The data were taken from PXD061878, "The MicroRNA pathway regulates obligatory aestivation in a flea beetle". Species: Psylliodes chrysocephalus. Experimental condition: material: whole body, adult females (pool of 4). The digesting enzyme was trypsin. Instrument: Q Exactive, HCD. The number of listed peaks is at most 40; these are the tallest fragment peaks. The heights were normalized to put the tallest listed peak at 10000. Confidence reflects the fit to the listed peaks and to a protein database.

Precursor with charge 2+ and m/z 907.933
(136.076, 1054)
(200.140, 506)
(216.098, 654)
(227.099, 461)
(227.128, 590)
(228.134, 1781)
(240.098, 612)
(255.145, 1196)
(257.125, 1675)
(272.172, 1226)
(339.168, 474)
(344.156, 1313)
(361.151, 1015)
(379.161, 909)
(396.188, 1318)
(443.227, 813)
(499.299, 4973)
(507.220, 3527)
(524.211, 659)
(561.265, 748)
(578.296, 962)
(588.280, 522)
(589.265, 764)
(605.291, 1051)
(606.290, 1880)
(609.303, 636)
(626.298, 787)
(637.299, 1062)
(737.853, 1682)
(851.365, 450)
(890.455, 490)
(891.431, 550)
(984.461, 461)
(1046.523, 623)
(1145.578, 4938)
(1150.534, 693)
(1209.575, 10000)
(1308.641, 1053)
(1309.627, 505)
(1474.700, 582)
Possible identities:
* YSQQVPQMQVM[Oxidation]GFQK, probability 85%
Modifications: oxidation on M11
Calculated monoisotopic mass: 1813.8491 Da
Matched intensity: 65%
Backbone bonds with an ion: 5 of 14
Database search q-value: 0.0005
Protein: Uncharacterized protein (PSYICH_LOCUS1754, A0A9P0CJC7)
Protein's organism: Psylliodes chrysocephalus
Observed mass: 1813.851 Da
What each peak is: y5+ at 626.298; y8+ at 984.461; y10+ at 1209.575; y10++ at 605.291; y11+ at 1308.641; b3+ at 379.161; b4+ at 507.220; b5+ at 606.290; y10-CH4SO+ at 1145.578; b3-H2O+ at 361.151; b5-H2O+ at 588.280; b5-NH3+ at 589.265; a5+ at 578.296; internal-QV-CO at 200.140; internal-SQ at 216.098; internal-QV at 228.134; internal-QQ at 257.125; internal-SQQ at 344.156; internal-SQQV at 443.227; immonium Y at 136.076